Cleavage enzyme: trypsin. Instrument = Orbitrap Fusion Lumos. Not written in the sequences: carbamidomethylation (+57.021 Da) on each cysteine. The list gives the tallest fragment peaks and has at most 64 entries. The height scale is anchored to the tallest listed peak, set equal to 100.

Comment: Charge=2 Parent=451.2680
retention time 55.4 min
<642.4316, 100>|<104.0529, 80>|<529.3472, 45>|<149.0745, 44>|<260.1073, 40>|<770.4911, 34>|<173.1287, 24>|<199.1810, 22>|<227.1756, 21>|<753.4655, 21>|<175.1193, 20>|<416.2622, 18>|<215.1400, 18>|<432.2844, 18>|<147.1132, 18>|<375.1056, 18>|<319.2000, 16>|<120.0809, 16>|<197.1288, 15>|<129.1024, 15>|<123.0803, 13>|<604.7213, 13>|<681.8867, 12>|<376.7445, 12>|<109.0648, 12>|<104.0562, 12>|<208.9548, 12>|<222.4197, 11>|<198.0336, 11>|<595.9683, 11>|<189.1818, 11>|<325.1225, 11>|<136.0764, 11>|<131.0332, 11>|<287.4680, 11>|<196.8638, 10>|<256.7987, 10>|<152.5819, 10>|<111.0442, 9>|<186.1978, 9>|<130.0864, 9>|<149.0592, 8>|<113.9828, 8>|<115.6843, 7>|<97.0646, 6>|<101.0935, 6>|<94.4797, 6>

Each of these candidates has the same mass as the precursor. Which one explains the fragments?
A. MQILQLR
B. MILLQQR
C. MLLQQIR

The answer is MQILQLR, option A. Matched b and y ions by option: 6 for A, 2 for B and 3 for C.

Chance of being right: 0.99
Fragment matches:
* 175.1193 = y1
* 416.2622 = y3
* 529.3472 = y4
* 642.4316 = y5
* 770.4911 = y6
* 260.1073 = b2
* 753.4655 = y6-NH3
* 199.1810 = internal IL-CO
* 227.1756 = internal IL
* 104.0529 = Imm-M